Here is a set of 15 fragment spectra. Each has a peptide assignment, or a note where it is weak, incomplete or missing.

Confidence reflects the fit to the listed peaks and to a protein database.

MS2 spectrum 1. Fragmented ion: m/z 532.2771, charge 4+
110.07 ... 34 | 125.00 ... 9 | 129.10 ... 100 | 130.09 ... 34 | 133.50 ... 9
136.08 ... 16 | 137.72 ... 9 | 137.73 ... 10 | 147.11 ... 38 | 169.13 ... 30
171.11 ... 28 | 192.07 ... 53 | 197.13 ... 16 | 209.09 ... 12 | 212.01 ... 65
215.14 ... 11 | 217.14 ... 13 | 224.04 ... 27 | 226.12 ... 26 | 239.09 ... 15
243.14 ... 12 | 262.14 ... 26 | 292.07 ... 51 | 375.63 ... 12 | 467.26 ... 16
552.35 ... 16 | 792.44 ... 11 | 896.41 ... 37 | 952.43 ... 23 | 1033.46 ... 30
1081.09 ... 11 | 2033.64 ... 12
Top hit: LNKPVVATGNVHYLNDEDK
Match confidence: strong
Precursor error: -0.5 ppm
Matched intensity: 41%
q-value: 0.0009
Neutral mass: 2125.079 Da
What each peak is:
* 129.10 = y1-H2O
* 147.11 = y1
* 896.41 = y7
* 110.07 = imm. H
* 130.09 = y1-NH3
* 1033.46 = y8
* 262.14 = y2
* 552.35 = b5
* 136.08 = imm. Y

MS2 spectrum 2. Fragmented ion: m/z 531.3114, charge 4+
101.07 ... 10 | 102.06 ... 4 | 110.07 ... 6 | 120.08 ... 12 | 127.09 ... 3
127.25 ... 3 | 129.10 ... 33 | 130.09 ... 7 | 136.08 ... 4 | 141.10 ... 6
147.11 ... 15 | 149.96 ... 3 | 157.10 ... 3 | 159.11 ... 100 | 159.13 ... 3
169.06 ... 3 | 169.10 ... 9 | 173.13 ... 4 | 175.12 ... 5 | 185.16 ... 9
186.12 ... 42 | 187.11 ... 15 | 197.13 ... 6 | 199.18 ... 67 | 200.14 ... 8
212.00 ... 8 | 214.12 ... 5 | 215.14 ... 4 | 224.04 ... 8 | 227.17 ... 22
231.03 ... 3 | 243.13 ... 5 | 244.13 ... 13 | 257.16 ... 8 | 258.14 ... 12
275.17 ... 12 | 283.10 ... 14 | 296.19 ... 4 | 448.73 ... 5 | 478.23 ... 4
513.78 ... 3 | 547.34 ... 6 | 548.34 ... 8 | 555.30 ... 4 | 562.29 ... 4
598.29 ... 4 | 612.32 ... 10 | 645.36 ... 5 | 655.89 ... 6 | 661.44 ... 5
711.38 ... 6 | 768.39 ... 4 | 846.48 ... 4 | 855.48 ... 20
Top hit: LLSVGVQDGIRKPEELIQK
Match confidence: strong
Precursor error: +0.3 ppm
Matched intensity: 40%
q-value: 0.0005
Neutral mass: 2121.216 Da
What each peak is:
* 199.18 = a2
* 129.10 = y1-H2O
* 227.17 = b2
* 855.48 = y15 2+
* 147.11 = y1
* 244.13 = int(SVG)
* 258.14 = y2-NH3
* 275.17 = y2
* 101.07 = imm. Q
* 257.16 = y2-H2O
* 130.09 = y1-NH3
* 655.89 = y11 2+
* 102.06 = imm. E
* 846.48 = y15-H2O 2+
* 296.19 = b3-H2O

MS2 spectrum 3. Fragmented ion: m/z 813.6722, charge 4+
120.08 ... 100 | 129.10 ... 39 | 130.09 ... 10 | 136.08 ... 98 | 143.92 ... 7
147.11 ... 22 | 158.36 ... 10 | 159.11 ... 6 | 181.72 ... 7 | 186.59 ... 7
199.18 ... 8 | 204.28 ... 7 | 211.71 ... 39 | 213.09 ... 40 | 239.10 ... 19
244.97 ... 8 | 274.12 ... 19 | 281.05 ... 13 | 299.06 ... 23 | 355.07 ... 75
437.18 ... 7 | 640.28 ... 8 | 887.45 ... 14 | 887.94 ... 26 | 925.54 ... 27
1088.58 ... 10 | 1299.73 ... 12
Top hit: KVGLIDADIYGFSVPDMMGITVRPTIEGEK
Match confidence: weak
Neutral mass: 3250.660 Da
What each peak is:
* 120.08 = imm. F
* 136.08 = imm. Y
* 213.09 = int(PD)
* 129.10 = y1-H2O
* 925.54 = b9
* 147.11 = y1
* 887.45 = y16 2+
* 1299.73 = y12
* 130.09 = y1-NH3

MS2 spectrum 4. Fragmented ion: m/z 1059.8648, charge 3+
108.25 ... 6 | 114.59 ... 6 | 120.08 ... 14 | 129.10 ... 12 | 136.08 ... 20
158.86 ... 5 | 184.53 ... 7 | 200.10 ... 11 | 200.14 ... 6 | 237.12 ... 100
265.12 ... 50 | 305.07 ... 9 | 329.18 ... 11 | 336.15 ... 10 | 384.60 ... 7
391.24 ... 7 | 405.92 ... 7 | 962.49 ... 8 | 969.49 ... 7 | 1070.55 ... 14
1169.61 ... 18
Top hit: TYAQFTNLIAMPDAKDEVVTYTVNTMLK
Match confidence: strong
Precursor error: -1.5 ppm
Matched intensity: 86%
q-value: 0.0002
Neutral mass: 3176.573 Da
What each peak is:
* 237.12 = a2
* 265.12 = b2
* 136.08 = imm. Y
* 1169.61 = y10
* 120.08 = imm. F
* 1070.55 = y9
* 129.10 = y1-H2O
* 329.18 = int(TNL)
* 200.10 = int(AQ)
* 336.15 = b3
* 962.49 = y17 2+
* 391.24 = y3
* 969.49 = y8
* 200.14 = int(AK)

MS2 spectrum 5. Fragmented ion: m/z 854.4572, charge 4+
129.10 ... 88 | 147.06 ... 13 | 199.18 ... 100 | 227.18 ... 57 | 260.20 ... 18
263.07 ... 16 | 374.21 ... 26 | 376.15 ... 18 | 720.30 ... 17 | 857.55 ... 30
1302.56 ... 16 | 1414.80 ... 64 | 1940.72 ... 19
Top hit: ILM[+15.9949]DC[+71.0371]GISPDDRVGVLTKPSLEMSAAVLGVLK
Match confidence: weak
Neutral mass: 3413.800 Da
What each peak is:
* 199.18 = a2
* 129.10 = y1-H2O
* 1414.80 = y14
* 227.18 = b2
* 857.55 = y9
* 374.21 = b3
* 376.15 = int(LM[+15.9949]D)
* 260.20 = y2
* 720.30 = b6
* 263.07 = int(M[+15.9949]D)

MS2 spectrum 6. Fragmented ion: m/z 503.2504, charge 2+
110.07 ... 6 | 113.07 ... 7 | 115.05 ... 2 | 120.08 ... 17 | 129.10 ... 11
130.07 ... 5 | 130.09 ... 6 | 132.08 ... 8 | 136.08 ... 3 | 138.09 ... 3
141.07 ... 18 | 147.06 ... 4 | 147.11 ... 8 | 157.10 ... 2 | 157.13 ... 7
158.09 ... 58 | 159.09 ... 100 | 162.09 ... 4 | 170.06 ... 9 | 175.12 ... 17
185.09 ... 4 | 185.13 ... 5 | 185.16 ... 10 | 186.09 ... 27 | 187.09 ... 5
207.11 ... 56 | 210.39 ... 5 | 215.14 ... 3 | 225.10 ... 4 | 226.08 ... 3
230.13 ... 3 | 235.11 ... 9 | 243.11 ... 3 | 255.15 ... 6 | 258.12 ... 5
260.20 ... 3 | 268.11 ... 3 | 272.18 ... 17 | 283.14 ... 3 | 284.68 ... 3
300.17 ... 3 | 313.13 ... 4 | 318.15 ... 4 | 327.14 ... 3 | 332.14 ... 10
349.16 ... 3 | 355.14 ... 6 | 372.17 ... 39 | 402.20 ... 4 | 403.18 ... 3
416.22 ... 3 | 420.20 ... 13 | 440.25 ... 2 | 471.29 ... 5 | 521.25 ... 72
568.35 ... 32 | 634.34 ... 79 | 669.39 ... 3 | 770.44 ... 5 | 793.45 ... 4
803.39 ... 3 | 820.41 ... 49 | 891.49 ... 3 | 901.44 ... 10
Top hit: NAWITAC[+71.0371]R
Match confidence: strong
Neutral mass: 1004.486 Da
What each peak is:
* 159.09 = imm. W
* 634.34 = y5
* 521.25 = y4
* 158.09 = a2
* 820.41 = y6
* 372.17 = b3
* 186.09 = b2
* 272.18 = int(WI-CO)
* 175.12 = y1
* 420.20 = y3
* 332.14 = y2-NH3
* 355.14 = b3-NH3
* 258.12 = int(AW)
* 402.20 = y6-NH3 2+
* 215.14 = int(IT)
* 230.13 = int(AW-CO)
* 349.16 = y2
* 403.18 = y3-NH3
* 300.17 = int(WI)
* 803.39 = y6-NH3

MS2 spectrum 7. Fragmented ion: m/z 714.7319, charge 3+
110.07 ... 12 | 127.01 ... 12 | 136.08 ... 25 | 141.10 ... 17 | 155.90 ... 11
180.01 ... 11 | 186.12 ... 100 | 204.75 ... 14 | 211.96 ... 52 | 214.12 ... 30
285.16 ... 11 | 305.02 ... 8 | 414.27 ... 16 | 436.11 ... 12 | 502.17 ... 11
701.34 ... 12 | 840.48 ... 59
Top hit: NVALNNLTSVYIPPIKEEK
Match confidence: weak
Neutral mass: 2141.174 Da
What each peak is:
* 186.12 = a2
* 840.48 = y7
* 214.12 = b2
* 136.08 = imm. Y
* 285.16 = b3

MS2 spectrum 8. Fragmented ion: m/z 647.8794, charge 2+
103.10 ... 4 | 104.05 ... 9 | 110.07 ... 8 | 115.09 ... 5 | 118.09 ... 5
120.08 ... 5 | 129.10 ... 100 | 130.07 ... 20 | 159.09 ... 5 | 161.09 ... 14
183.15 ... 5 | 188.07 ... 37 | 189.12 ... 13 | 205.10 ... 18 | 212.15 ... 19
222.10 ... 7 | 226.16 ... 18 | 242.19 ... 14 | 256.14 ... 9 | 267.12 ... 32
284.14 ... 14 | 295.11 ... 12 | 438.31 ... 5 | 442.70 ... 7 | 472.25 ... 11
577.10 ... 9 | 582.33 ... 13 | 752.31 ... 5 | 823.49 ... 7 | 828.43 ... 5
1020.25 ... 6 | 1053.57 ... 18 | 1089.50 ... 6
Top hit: KLVPSKFNAYK
Match confidence: weak
Neutral mass: 1293.744 Da
What each peak is:
* 129.10 = y1-H2O
* 1053.57 = y9
* 242.19 = b2
* 438.31 = b4
* 120.08 = imm. F

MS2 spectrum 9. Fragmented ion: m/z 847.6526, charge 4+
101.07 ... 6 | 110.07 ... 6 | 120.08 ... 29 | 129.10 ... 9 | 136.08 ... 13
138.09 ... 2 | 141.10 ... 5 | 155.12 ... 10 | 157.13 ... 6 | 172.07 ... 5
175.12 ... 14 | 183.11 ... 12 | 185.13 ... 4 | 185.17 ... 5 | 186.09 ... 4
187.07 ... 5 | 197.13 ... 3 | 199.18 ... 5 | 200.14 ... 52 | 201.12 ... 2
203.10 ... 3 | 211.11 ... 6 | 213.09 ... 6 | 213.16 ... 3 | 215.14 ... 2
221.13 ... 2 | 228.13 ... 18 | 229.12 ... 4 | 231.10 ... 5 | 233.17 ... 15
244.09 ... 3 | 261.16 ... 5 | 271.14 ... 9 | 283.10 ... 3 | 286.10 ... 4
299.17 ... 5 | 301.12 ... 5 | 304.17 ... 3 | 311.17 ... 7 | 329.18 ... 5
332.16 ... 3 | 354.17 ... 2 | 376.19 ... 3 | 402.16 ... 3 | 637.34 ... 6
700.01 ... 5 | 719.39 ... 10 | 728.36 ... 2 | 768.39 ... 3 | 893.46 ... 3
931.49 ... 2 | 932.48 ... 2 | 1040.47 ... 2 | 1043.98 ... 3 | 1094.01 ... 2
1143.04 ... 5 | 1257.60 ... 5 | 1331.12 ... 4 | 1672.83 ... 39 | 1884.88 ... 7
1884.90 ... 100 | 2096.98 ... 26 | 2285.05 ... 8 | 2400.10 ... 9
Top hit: NLTENGVFIDSTPDPDHFDSVRPDLAQMTR
Match confidence: strong
Precursor error: -0.7 ppm
Matched intensity: 78%
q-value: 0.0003
Neutral mass: 3386.581 Da
What each peak is:
* 1884.90 = y16
* 200.14 = a2
* 1672.83 = y14
* 120.08 = imm. F
* 2096.98 = y18
* 228.13 = b2
* 233.17 = int(FI-CO)
* 175.12 = y1
* 719.39 = y6
* 2400.10 = y21
* 271.14 = int(NGV)
* 2285.05 = y20
* 311.17 = b3-H2O
* 211.11 = b2-NH3
* 213.09 = int(PD)
* 110.07 = imm. H
* 637.34 = y11 2+
* 157.13 = int(LA-CO)
* 101.07 = imm. Q
* 172.07 = int(NG)
* 1143.04 = y20 2+
* 329.18 = b3
* 261.16 = int(FI)
* 301.12 = int(ENG)
* 231.10 = int(TE)
* 229.12 = int(ID)
* 185.13 = int(LA)
* 402.16 = int(TENG)
* 376.19 = int(FID)
* 283.10 = int(ENG-H2O)
* 203.10 = int(TE-CO)
* 244.09 = int(EN)
* 768.39 = y13 2+
* 304.17 = int(GVF)
* 197.13 = int(LT-H2O)
* 201.12 = int(ID-CO)
* 728.36 = b7
* 1040.47 = y18-NH3 2+
* 215.14 = int(LT)

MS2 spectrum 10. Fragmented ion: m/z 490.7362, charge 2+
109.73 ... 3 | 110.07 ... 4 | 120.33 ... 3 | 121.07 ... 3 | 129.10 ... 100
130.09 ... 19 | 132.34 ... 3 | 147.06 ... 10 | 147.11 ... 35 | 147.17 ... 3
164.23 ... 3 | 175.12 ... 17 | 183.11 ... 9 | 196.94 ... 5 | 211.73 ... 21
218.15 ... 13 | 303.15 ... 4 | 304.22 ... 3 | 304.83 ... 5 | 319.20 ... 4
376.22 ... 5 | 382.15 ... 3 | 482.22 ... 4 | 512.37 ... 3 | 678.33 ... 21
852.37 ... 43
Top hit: KC[+71.0371]GNMGTAK
Match confidence: strong
Neutral mass: 979.458 Da
What each peak is:
* 129.10 = y1-H2O
* 852.37 = y8
* 147.11 = y1
* 678.33 = y7
* 130.09 = y1-NH3
* 218.15 = y2
* 376.22 = y4
* 303.15 = b2
* 319.20 = y3
* 482.22 = precursor-NH3 2+

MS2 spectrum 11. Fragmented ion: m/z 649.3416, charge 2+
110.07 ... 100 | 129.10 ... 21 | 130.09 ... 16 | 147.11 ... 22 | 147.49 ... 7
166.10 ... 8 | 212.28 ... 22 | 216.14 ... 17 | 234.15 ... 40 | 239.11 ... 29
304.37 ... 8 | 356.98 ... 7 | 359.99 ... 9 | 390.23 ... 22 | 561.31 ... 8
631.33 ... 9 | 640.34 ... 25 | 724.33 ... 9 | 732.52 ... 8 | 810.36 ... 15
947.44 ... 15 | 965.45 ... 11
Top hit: HTGEEVAALGVSK
Match confidence: very strong
Precursor error: +1.0 ppm
Matched intensity: 70%
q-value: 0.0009
Neutral mass: 1296.669 Da
What each peak is:
* 110.07 = imm. H
* 234.15 = y2
* 239.11 = b2
* 640.34 = precursor-H2O 2+
* 390.23 = y4
* 147.11 = y1
* 129.10 = y1-H2O
* 216.14 = y2-H2O
* 130.09 = y1-NH3
* 724.33 = b7

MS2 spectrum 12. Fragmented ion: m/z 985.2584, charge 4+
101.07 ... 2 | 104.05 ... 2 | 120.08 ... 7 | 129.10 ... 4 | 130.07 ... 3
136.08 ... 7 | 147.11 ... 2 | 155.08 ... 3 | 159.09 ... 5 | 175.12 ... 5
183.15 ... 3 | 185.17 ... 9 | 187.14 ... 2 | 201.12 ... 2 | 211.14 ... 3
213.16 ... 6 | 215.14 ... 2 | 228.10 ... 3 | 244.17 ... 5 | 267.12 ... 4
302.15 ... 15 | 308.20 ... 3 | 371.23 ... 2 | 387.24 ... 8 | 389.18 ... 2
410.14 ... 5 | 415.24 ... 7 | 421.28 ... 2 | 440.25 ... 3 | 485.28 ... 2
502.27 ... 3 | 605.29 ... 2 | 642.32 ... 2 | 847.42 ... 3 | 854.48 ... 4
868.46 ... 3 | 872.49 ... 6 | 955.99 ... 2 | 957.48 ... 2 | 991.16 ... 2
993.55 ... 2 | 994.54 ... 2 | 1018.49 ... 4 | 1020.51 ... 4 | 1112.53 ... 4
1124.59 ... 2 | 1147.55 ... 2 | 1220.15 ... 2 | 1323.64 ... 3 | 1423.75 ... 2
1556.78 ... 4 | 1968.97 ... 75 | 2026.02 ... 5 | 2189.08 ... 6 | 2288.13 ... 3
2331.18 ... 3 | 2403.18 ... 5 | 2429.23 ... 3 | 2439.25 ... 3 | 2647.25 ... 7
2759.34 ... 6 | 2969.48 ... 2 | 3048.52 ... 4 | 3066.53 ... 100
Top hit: LVGTSPGFIPPILNEDVYDEIIKISDEDAYTTTRR
Match confidence: strong
Precursor error: +1.2 ppm
Matched intensity: 57%
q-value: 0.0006
Neutral mass: 3937.004 Da
What each peak is:
* 3066.53 = y26
* 302.15 = int(PGF)
* 185.17 = a2
* 120.08 = imm. F
* 415.24 = y3-NH3
* 136.08 = imm. Y
* 213.16 = b2
* 872.49 = b9
* 2189.08 = y18
* 2759.34 = y23
* 175.12 = y1
* 2403.18 = y20
* 2026.02 = y17
* 854.48 = b9-H2O
* 3048.52 = y26-H2O
* 1112.53 = y9
* 308.20 = int(IPP)
* 440.25 = b5-H2O
* 155.08 = int(PG)
* 183.15 = int(IP-CO)
* 868.46 = y7
* 1323.64 = y22 2+
* 211.14 = int(IP)
* 2288.13 = y19
* 955.99 = y16 2+
* 2969.48 = y25
* 389.18 = int(SPGF)
* 201.12 = int(IS)
* 421.28 = int(IPPI)
* 371.23 = b4

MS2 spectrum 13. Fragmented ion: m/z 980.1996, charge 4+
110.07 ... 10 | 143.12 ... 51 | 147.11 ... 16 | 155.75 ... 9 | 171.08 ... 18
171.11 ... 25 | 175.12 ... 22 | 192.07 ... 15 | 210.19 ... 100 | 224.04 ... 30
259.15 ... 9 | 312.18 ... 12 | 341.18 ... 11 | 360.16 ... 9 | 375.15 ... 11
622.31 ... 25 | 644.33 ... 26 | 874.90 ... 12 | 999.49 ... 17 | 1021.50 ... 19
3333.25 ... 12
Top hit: GLSTADVSPNGIM[Oxidation]SPFDESM[Oxidation]TSLNLYHNGIDFYHR
Match confidence: weak
Neutral mass: 3916.769 Da
What each peak is:
* 143.12 = a2
* 644.33 = b7
* 622.31 = y4
* 171.11 = b2
* 175.12 = y1
* 1021.50 = y8
* 999.49 = b11
* 312.18 = y2
* 341.18 = b4-H2O
* 375.15 = int(STAD)
* 110.07 = imm. H
* 360.16 = int(PFD)

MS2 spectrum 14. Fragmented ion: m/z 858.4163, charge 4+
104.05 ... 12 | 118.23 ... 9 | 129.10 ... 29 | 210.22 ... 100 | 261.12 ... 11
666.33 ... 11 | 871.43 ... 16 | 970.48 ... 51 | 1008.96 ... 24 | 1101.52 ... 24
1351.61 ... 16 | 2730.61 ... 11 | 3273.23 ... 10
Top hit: KAEEAGVDAVMLVTPYYNKPSQEGMYQHFK
Match confidence: weak
Neutral mass: 3429.636 Da
What each peak is:
* 970.48 = b10
* 129.10 = y1-H2O
* 1101.52 = b11
* 1008.96 = y16 2+
* 1351.61 = y11
* 104.05 = imm. M
* 261.12 = int(PY)

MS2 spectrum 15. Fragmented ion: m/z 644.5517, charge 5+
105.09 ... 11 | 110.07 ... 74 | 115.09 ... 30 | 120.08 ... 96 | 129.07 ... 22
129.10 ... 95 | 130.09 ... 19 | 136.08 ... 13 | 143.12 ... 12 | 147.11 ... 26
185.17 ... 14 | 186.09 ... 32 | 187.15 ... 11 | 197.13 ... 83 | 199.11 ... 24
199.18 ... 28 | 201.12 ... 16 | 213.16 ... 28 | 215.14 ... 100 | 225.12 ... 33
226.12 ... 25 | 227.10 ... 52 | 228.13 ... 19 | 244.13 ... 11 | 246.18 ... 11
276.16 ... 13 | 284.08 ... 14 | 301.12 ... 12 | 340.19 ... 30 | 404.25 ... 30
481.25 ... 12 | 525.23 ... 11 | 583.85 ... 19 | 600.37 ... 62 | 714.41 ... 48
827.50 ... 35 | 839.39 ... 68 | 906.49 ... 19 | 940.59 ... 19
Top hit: ELGQDKADIFSAHLLVLSDPELLNPVKEK
Match confidence: strong
Precursor error: -0.4 ppm
Matched intensity: 83%
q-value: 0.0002
Neutral mass: 3217.722 Da
What each peak is:
* 215.14 = a2
* 120.08 = imm. F
* 129.10 = y1-H2O
* 197.13 = int(PV)
* 110.07 = imm. H
* 839.39 = b8-H2O
* 600.37 = y5
* 227.10 = int(PE)
* 714.41 = y6
* 827.50 = y7
* 225.12 = b2-H2O
* 186.09 = int(GQ)
* 404.25 = y3
* 340.19 = int(PEL)
* 213.16 = int(LV)
* 147.11 = y1
* 199.11 = int(PE-CO)
* 228.13 = int(LN)
* 940.59 = y8
* 583.85 = y10 2+
* 130.09 = y1-NH3
* 201.12 = int(LS)
* 185.17 = int(LV-CO)
* 276.16 = y2
* 244.13 = int(DK)
* 525.23 = b5-H2O

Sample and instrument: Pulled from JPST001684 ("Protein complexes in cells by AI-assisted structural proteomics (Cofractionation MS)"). The sample originates from Bacillus subtilis subsp. subtilis str. 168. Digest: trypsin. The spectra were recorded on Q Exactive.